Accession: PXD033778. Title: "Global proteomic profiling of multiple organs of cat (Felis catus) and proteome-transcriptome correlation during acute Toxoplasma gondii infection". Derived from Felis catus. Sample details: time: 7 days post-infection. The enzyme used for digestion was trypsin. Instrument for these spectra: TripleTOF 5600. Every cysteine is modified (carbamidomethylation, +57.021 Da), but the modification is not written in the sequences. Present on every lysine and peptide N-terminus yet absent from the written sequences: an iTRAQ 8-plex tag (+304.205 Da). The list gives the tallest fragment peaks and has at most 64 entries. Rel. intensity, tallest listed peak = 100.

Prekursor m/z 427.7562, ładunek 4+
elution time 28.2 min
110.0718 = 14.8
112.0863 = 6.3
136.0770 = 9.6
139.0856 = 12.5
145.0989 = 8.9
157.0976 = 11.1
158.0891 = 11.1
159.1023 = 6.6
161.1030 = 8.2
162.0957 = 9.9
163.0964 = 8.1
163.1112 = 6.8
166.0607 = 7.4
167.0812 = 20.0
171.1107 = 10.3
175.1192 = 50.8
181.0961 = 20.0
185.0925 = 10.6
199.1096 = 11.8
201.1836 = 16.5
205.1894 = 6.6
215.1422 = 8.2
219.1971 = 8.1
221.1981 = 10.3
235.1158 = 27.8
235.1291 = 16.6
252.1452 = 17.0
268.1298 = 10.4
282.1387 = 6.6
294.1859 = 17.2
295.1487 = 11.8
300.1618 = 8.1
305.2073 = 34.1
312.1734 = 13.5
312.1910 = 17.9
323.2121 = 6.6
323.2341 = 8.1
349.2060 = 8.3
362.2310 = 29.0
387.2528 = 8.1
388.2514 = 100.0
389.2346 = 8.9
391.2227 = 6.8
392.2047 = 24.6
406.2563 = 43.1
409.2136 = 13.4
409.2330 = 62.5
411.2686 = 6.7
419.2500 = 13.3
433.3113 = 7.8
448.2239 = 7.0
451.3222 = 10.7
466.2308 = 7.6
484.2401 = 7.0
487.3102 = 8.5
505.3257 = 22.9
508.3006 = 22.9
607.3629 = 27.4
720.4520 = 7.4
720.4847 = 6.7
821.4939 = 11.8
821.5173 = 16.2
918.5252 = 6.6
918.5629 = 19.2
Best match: TVPSTPTLVVPHR
Chance of being right: 0.99
PTMs: only the fixed ones
Formula: C70[13C]7H130N21[15N]O21
Calculated mass: 1706.9986 Da
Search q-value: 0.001
Organism: Felis catus
Residues whose order the peaks leave open: P3-T5
Labelled peaks: 409.2330 y3 | 175.1192 y1 | 406.2563 b1 | 607.3629 y5 | 392.2047 y3-NH3 | 508.3006 y4 | 505.3257 b2 | 918.5629 y8 | 312.1910 int. PTL | 110.0718 imm. H | 312.1734 y2 | 295.1487 y2-NH3 | 821.4939 y7 | 487.3102 b2-H2O | 720.4520 y6 | 484.2401 int. PSTPT | 112.0863 imm. R-NH3